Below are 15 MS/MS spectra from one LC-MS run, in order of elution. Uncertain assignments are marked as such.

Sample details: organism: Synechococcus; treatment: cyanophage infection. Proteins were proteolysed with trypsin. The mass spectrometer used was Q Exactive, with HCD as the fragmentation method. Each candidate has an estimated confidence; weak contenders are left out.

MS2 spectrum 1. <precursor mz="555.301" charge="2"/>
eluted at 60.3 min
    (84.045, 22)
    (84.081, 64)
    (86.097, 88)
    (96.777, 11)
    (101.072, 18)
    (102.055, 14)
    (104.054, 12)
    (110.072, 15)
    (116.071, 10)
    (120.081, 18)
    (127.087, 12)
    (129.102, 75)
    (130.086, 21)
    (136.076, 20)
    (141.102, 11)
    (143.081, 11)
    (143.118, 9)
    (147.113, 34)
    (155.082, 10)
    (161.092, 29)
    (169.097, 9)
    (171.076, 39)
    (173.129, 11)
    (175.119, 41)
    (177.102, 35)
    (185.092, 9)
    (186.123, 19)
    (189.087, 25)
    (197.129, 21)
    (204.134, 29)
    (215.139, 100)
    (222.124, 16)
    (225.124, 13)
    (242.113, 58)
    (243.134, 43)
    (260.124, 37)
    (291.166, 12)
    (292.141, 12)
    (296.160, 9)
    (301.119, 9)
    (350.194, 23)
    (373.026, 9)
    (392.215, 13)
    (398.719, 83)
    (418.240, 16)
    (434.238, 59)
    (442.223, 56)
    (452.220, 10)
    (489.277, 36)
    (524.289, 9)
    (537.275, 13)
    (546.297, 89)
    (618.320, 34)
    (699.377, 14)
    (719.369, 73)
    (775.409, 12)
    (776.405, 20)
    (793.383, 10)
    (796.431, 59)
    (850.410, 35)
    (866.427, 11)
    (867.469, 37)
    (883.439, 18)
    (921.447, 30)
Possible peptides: {"EIAPH(+57.02)LTSGK": "fair, 75%"}
Marked peaks:
imm(E-H2O): 84.045
imm(K-NH3): 84.081
imm(L/I): 86.097
a1: 102.055
imm(H): 110.072
y1-H2O: 129.102
y1-NH3: 130.086
internal AP-CO: 141.102
y1: 147.113
internal TS-CO: 161.092
internal AP: 169.097
internal TS-H2O: 171.076
y2-H2O: 186.123
internal TS: 189.087
y2: 204.134
a2: 215.139
b2-H2O: 225.124
b2: 243.134
y3: 291.166
internal PH(+57.02): 292.141
b3-H2O: 296.160
y6^2+: 350.194
y4: 392.215
y7^2+: 398.719
y8^2+: 434.238
precursor-H2O^2+: 546.297
y6: 699.377
y7: 796.431
y8: 867.469

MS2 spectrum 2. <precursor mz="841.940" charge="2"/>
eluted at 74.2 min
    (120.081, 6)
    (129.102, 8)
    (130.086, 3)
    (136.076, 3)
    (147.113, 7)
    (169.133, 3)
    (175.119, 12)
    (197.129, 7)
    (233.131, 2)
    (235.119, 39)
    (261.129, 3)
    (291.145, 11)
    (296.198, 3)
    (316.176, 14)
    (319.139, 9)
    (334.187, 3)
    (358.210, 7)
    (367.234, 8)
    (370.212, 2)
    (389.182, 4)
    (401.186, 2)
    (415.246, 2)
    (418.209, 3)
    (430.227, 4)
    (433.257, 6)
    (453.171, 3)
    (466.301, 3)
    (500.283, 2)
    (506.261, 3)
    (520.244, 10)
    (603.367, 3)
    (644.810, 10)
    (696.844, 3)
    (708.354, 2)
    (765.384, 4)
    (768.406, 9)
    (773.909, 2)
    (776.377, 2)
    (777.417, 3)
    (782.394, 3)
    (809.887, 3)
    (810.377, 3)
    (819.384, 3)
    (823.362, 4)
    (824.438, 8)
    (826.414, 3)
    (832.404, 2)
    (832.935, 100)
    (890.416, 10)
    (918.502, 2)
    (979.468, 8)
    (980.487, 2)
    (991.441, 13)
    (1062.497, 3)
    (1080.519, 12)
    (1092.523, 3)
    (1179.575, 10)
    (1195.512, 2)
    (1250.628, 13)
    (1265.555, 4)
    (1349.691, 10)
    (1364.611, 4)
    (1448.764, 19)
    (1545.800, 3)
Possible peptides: {"HPVVAVTGSSGAGTS(+27.99)TVK": "speculative, 10%", "HPVVAVTGSS(+27.99)GAGTSTVK": "speculative, 10%", "HPVVAVTGS(+27.99)SGAGTSTVK": "speculative, 5%", "HPVVAVTGSSGAGT(+27.99)STVK": "speculative, 5%"}
Marked peaks (first sequence):
y1-H2O: 129.102
y1-NH3: 130.086
y1: 147.113
internal PV-CO: 169.133
internal PV: 197.129
b2: 235.119
internal PVV: 296.198
b3-H2O: 316.176
b3: 334.187
internal PVVA: 367.234
b4-H2O: 415.246
y9^2+: 418.209
b4: 433.257
internal PVVAV: 466.301
b6: 603.367
precursor-H2O^2+: 832.935
y11: 979.468
y12-H2O: 1062.497
y12: 1080.519
y13: 1179.575
y14: 1250.628
y15: 1349.691
y16: 1448.764
y17: 1545.800

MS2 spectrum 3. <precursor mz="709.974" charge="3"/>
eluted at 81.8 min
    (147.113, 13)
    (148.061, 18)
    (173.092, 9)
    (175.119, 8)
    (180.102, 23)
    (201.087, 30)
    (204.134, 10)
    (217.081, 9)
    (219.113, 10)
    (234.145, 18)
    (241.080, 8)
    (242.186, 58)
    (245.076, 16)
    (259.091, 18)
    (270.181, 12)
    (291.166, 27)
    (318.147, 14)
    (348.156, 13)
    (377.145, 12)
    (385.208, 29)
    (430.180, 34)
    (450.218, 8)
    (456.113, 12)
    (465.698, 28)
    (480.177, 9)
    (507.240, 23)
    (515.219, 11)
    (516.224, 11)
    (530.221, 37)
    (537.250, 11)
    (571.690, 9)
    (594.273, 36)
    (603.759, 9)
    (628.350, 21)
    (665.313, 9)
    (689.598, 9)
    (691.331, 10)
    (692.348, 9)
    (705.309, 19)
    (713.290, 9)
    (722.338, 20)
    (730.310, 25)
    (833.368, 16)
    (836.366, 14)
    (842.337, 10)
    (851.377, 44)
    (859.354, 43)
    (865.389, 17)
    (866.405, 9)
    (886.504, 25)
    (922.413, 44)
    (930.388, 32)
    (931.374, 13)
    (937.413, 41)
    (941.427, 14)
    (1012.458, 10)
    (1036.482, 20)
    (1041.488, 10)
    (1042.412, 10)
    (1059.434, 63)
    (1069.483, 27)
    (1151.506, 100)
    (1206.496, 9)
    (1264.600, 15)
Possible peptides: {"QDRDSGAEAEFAEQSSE(+57.02)SK": "fair, 65%", "QDRDSGAEAEFAEQSSESK(+57.02)": "speculative, 5%"}
Marked peaks (first sequence):
y1: 147.113
internal AE-CO: 173.092
internal AE: 201.087
internal FA: 219.113
y2: 234.145
internal AEF: 348.156
b8^2+: 430.180
b9^2+: 465.698
y4: 507.240
b4: 515.219
b10^2+: 530.221
y5: 594.273
b11^2+: 603.759
y6-NH3: 705.309
b7-NH3: 713.290
y6: 722.338
b7: 730.310
y7-H2O: 833.368
b8-NH3: 842.337
y7: 851.377
b8: 859.354
y8: 922.413
b9: 930.388
b10-NH3: 1042.412
b10: 1059.434
y9: 1069.483
b11: 1206.496

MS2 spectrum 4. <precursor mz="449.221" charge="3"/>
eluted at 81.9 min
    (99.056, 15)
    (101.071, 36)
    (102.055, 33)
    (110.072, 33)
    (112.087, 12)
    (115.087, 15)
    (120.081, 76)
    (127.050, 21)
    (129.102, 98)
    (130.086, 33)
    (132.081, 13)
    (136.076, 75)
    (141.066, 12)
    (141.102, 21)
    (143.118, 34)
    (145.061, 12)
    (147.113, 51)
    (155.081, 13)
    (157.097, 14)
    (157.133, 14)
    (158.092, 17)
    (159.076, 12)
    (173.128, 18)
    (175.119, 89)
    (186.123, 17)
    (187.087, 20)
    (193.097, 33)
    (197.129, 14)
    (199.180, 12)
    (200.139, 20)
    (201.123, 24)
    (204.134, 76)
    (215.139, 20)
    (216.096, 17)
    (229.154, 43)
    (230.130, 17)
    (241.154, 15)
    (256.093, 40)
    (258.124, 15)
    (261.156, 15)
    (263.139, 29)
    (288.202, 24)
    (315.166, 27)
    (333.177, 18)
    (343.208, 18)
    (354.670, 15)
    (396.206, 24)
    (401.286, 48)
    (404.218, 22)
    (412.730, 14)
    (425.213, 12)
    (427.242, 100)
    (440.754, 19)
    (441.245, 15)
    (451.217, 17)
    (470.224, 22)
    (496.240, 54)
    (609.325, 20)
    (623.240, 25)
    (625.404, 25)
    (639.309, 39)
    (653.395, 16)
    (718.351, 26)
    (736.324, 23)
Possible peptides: {"SPDHGELLYEGK as its M+1 isotope": "firm, 99%"}
Modifications: none | Calculated mass: 1343.6357 Da | Cleavages seen: 6 of 11
Marked peaks:
imm(E): 102.055
imm(H): 110.072
y1-H2O: 129.102
y1-NH3: 130.086
imm(Y): 136.076
y1: 147.113
a2: 157.097
y2-H2O: 186.123
y2: 204.134
y3-H2O: 315.166
y3: 333.177
b8^2+: 425.213
y4: 496.240
y5: 609.325
b6: 623.240
b7: 736.324

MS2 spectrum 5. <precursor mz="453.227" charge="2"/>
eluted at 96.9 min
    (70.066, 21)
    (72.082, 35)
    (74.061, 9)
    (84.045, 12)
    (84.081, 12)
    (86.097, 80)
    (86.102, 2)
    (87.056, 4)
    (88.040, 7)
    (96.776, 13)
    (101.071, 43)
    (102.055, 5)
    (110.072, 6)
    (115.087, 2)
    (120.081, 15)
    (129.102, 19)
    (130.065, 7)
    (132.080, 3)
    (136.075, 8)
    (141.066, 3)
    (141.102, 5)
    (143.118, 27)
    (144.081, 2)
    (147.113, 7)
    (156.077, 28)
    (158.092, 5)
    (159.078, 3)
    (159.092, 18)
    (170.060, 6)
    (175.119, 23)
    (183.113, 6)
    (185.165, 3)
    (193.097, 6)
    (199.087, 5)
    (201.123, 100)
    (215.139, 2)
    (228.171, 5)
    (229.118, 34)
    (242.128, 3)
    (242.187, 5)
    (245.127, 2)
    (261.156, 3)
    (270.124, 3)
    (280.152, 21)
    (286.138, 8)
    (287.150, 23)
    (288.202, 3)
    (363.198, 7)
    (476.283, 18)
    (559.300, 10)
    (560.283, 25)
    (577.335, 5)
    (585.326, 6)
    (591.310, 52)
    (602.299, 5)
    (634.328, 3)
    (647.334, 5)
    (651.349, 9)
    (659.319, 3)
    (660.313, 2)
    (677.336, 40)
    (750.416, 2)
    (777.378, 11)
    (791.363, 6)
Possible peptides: {"(+57.02)-AWDITSR": "fair, 75%"}
Marked peaks:
imm(T): 74.061
imm(L/I): 86.097
imm(D): 88.040
a1: 101.071
y1-NH3: 158.092
imm(W): 159.092
y1: 175.119
y2-NH3: 245.127
a2: 287.150
y3: 363.198
y4: 476.283
y5: 591.310

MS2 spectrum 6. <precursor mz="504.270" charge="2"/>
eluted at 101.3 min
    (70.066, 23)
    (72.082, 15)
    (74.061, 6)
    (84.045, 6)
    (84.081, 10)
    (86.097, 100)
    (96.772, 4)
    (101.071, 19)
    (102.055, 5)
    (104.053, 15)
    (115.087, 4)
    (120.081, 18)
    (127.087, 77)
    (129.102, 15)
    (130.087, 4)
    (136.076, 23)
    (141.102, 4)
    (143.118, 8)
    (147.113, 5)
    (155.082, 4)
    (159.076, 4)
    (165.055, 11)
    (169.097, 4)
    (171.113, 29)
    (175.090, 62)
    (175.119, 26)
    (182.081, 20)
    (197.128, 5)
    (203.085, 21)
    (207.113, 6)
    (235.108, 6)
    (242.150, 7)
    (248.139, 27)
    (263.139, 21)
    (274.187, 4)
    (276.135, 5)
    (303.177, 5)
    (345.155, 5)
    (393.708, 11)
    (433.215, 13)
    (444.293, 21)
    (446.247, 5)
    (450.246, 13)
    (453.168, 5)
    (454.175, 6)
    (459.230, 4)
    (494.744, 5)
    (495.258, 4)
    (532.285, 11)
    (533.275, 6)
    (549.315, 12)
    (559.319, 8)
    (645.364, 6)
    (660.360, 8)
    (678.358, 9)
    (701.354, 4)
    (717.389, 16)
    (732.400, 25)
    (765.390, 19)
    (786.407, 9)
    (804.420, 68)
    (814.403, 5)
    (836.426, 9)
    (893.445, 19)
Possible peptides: {"(+57.02)-AFSLVGNSR": "fair, 70%"}
Marked peaks:
imm(V): 72.082
imm(L/I): 86.097
a1: 101.071
imm(F): 120.081
y1: 175.119
a2: 248.139
b2: 276.135
b3-H2O: 345.155
y4: 433.215
precursor-H2O^2+: 495.258
y5: 532.285
y6: 645.364
y7: 732.400

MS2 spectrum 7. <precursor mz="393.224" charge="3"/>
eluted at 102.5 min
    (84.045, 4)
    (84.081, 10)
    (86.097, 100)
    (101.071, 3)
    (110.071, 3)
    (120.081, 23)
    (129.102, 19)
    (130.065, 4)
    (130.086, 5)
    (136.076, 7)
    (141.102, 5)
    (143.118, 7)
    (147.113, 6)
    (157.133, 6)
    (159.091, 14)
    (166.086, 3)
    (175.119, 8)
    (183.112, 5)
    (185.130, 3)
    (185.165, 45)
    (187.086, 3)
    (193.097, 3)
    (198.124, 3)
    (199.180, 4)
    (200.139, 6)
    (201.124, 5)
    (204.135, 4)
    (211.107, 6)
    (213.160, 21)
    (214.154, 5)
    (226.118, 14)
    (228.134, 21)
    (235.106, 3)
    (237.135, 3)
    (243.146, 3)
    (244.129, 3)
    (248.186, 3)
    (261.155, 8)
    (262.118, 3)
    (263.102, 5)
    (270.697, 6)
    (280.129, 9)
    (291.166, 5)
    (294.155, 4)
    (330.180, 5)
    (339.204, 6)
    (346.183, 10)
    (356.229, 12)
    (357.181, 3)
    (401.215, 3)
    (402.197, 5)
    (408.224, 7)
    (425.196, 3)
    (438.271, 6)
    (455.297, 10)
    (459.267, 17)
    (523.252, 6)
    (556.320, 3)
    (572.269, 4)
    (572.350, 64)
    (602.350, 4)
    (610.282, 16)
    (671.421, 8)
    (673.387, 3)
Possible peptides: {"(+57.02)-GKLVLSDFNK": "tentative, 50%", "GK(+57.02)LVLSDFNK": "speculative, 20%"}
Marked peaks (first sequence):
imm(K-NH3): 84.081
imm(L/I): 86.097
imm(F): 120.081
y1-H2O: 129.102
y1-NH3: 130.086
y1: 147.113
b2-NH3: 226.118
b2: 243.146
y2-NH3: 244.129
y2: 261.155
b3-NH3: 339.204
b3: 356.229
y3: 408.224
b4-NH3: 438.271
b4: 455.297
y4: 523.252
y5: 610.282

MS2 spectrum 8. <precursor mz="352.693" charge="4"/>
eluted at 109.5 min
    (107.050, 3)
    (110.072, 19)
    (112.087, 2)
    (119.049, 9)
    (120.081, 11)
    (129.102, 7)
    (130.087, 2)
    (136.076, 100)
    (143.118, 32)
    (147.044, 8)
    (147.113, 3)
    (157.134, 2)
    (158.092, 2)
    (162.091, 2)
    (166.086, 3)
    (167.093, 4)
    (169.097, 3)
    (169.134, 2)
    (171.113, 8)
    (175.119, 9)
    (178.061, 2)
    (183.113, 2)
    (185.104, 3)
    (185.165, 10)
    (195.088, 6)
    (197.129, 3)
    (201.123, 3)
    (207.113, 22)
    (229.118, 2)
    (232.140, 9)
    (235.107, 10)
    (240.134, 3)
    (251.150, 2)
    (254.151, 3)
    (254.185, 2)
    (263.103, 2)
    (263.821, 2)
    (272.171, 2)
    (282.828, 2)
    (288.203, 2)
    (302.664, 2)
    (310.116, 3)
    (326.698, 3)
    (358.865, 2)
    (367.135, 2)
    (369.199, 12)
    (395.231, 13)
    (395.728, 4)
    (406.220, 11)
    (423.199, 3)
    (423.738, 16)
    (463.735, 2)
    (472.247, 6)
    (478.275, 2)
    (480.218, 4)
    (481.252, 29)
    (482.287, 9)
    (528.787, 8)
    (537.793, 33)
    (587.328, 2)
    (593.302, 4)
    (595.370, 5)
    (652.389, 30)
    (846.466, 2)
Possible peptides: {"YAVLDGHGLLHGR": "firm, 99%"}
Modifications: none | Calculated mass: 1406.7419 Da | Cleavages seen: 11 of 12
Marked peaks:
imm(H): 110.072
imm(R-NH3): 112.087
imm(Y): 136.076
internal AV-CO: 143.118
y1-NH3: 158.092
internal GH-CO: 167.093
internal AV: 171.113
y1: 175.119
y3^2+: 185.104
internal GH: 195.088
internal LD-CO: 201.123
a2: 207.113
internal LD: 229.118
y2: 232.140
b2: 235.107
internal LH: 251.150
y7^3+: 263.821
y8^3+: 282.828
internal DGH: 310.116
y6^2+: 326.698
y10^3+: 358.865
internal DGHG: 367.135
y3: 369.199
y7^2+: 395.231
internal LDGH: 423.199
y8^2+: 423.738
b9^2+: 463.735
y9-H2O^2+: 472.247
y9^2+: 481.252
y4: 482.287
y10-H2O^2+: 528.787
y10^2+: 537.793
y11^2+: 587.328
y5: 595.370
y6: 652.389
y8: 846.466

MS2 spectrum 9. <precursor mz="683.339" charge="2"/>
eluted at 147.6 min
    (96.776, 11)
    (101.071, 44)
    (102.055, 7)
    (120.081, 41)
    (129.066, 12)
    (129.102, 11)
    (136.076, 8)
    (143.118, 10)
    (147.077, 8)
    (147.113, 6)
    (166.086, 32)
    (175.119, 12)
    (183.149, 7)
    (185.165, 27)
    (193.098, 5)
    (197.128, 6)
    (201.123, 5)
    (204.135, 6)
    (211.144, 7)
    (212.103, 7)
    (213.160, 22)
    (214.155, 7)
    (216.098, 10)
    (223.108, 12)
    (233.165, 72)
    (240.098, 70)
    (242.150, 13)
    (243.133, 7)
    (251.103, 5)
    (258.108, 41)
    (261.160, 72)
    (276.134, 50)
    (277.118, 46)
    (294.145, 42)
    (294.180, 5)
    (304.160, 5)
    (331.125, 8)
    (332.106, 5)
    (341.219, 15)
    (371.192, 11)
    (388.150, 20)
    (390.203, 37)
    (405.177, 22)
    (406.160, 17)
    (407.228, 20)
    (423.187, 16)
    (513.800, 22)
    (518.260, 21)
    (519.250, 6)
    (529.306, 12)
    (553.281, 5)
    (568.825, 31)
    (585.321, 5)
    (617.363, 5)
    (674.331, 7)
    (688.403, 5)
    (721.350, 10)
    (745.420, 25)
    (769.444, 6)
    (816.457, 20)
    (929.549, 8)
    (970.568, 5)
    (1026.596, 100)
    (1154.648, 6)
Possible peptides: unassigned

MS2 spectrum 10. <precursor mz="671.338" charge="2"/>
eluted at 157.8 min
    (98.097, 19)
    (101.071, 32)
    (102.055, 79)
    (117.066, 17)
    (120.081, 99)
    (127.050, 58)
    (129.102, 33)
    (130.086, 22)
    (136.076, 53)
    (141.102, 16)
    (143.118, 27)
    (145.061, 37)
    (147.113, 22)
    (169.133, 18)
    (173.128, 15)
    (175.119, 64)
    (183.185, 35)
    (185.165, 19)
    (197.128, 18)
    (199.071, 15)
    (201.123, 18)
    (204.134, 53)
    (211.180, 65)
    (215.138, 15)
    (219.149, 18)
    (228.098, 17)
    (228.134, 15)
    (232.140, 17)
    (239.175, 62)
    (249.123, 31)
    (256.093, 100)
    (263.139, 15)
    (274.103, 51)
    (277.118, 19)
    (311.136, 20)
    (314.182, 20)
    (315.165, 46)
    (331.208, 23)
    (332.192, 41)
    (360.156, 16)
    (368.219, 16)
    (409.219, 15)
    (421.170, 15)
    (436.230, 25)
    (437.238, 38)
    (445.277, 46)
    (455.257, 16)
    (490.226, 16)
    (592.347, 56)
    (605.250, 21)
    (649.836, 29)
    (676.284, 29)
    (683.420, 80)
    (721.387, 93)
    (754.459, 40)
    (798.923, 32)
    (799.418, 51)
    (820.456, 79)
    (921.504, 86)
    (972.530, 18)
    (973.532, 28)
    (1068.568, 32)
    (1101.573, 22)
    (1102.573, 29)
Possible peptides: unknown

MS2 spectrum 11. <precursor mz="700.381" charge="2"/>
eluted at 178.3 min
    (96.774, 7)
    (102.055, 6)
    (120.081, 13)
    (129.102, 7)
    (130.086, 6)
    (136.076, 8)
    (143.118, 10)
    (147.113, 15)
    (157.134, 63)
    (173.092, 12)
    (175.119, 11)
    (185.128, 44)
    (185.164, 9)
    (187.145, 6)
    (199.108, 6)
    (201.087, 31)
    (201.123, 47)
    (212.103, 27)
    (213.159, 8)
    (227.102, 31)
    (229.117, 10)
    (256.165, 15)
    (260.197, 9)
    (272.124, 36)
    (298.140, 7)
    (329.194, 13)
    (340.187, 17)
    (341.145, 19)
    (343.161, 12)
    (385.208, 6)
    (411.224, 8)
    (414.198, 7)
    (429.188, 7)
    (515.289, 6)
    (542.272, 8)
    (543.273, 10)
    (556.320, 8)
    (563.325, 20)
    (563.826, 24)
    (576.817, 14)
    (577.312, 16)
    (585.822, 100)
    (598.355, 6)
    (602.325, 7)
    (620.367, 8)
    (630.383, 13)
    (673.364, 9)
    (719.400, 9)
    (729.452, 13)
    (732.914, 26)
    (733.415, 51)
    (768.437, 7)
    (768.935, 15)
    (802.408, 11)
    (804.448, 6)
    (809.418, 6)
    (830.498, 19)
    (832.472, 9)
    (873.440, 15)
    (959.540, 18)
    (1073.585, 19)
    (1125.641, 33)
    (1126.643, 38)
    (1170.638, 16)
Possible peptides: {"DLPNETVEQLLK as its M+1 isotope": "firm, 99%"}
Modifications: none | Calculated mass: 1397.7402 Da | Cleavages seen: 8 of 11
Marked peaks:
imm(E): 102.055
y1-H2O: 129.102
y1-NH3: 130.086
y1: 147.113
a2: 201.123
b2: 229.117
y2: 260.197
internal PNE: 341.145
y10-H2O^2+: 576.817
y10-NH3^2+: 577.312
y10^2+: 585.822
y5: 630.383
y6: 729.452
y7: 830.498
y8: 959.540
y9: 1073.585
y10: 1170.638

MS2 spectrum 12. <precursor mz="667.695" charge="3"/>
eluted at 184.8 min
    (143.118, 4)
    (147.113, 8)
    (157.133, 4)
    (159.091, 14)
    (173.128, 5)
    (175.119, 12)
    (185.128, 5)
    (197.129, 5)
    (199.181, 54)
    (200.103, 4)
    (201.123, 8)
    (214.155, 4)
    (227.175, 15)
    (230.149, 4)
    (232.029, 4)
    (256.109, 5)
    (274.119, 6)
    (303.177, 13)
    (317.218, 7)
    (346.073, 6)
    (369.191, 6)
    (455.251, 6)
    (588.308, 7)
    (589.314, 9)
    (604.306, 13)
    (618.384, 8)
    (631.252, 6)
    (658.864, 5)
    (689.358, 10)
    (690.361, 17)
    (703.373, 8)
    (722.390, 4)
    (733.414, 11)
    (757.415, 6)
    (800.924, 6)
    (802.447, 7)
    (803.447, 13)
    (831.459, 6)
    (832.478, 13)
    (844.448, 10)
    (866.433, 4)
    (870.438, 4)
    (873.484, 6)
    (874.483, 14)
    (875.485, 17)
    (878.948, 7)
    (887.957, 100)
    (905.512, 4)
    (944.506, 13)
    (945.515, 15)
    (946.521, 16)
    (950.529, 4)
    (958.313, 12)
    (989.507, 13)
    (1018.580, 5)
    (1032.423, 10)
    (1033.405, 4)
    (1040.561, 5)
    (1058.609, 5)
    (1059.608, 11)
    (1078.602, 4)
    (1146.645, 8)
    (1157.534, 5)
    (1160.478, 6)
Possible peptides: no confident match

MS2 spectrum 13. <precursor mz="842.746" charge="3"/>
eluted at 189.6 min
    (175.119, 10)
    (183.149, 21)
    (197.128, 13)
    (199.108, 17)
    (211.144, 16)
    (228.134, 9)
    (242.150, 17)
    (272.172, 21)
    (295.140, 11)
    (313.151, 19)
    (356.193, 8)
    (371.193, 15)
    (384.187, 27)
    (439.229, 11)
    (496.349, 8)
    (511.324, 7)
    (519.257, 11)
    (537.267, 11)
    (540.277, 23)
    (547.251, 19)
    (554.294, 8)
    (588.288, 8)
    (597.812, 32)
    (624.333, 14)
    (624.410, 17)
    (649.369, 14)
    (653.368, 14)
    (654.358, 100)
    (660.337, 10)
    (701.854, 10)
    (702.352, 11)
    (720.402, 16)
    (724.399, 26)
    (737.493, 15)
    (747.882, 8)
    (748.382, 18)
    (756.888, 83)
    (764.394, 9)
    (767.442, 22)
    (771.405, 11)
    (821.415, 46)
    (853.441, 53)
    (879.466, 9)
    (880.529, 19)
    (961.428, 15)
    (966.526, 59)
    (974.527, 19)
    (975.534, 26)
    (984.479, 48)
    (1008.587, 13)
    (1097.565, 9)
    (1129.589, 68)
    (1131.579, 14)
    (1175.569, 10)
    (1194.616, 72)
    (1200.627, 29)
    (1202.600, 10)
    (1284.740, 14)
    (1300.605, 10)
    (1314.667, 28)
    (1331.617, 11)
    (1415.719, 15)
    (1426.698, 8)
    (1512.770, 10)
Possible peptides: {"QLEPGVFSGSEAEPLYGDTYLPR as its M+1 isotope": "firm, 98%"}
Modifications: none | Calculated mass: 2524.2122 Da | Cleavages seen: 12 of 22
Marked peaks:
y1: 175.119
b2: 242.150
y2: 272.172
b3: 371.193
y9-H2O^2+: 540.277
y10^2+: 597.812
b6: 624.333
y5: 649.369
y6: 764.394
b7: 771.405
y7: 821.415
y8: 984.479
y9: 1097.565
y10: 1194.616
b13: 1331.617

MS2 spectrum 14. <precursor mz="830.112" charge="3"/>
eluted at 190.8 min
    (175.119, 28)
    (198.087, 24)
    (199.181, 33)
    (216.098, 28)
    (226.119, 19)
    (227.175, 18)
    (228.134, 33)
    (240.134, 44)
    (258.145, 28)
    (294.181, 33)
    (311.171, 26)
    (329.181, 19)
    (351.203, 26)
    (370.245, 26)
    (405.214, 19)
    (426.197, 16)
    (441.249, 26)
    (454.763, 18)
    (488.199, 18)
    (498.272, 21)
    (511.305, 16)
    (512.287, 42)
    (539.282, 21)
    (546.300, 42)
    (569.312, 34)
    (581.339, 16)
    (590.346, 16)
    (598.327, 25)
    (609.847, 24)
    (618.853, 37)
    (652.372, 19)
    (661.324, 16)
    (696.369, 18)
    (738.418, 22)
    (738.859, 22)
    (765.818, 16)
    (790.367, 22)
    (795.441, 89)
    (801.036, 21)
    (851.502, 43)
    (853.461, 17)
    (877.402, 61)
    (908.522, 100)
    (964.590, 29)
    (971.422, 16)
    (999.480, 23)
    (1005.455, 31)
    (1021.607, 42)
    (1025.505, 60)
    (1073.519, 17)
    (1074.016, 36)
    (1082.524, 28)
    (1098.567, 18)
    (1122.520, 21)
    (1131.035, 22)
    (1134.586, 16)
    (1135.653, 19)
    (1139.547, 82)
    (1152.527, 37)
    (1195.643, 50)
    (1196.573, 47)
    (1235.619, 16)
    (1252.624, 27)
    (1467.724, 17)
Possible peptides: {"K(+57.02)ALPDGGVIINTLNGDQNVAFFK": "tentative, 40%", "(+57.02)-KALPDGGVIINTLNGDQNVAFFK": "speculative, 25%"}
Marked peaks (first sequence):
internal NT-H2O: 198.087
internal II-CO: 199.181
internal NT: 216.098
internal II: 227.175
internal IN: 228.134
b2-NH3: 240.134
y2: 294.181
b6-H2O^2+: 311.171
internal INT: 329.181
b3: 370.245
internal PDGGV: 426.197
y3: 441.249
b9^2+: 454.763
b10^2+: 511.305
y4: 512.287
internal PDGGVI: 539.282
b12-H2O^2+: 609.847
b12^2+: 618.853
b7: 696.369
b8: 795.441
y7: 853.461
b9: 908.522
b10: 1021.607
y9: 1025.505
y10-NH3: 1122.520
b11: 1135.653
y10: 1139.547
y11-NH3: 1235.619
y11: 1252.624
y13: 1467.724

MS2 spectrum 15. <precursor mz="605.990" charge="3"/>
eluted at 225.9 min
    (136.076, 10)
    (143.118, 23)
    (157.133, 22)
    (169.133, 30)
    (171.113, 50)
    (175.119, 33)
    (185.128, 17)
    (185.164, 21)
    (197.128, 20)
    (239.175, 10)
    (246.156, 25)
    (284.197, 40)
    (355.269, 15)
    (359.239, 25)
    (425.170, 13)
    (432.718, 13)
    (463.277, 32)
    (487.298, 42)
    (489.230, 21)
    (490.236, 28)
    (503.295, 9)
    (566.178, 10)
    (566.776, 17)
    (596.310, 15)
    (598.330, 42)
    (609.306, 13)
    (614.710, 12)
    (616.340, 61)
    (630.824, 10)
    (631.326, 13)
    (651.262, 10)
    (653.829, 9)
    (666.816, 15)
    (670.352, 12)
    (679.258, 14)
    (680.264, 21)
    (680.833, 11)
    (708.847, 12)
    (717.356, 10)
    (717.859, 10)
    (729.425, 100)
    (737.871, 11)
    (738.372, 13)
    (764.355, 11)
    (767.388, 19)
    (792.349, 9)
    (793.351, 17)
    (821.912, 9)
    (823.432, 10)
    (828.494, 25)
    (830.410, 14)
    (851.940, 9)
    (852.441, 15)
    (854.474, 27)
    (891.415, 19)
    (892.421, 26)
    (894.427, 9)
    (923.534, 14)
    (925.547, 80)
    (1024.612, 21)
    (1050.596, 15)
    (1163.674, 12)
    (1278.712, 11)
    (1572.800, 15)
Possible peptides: {"IGLVQDLVPVLEQIAR with an iron(III) ion in place of three protons (+52.911 Da) (unlocalised)": "good, 90%"}
Marked peaks:
a2: 143.118
internal IA-CO: 157.133
internal VP-CO: 169.133
b2: 171.113
y1: 175.119
internal IA: 185.128
internal VP: 197.128
y2: 246.156
b3: 284.197
y3: 359.239
y8^2+: 463.277
y4: 487.298
y5-H2O: 598.330
y5: 616.340
b6: 679.258
y12^2+: 717.356
y12^2+ M+1: 717.859
y6: 729.425
a7: 764.355
b7: 792.349
y14^2+: 823.432
y7: 828.494
y15^2+: 851.940
y15^2+ M+1: 852.441
b8: 891.415
y8: 925.547
y9: 1024.612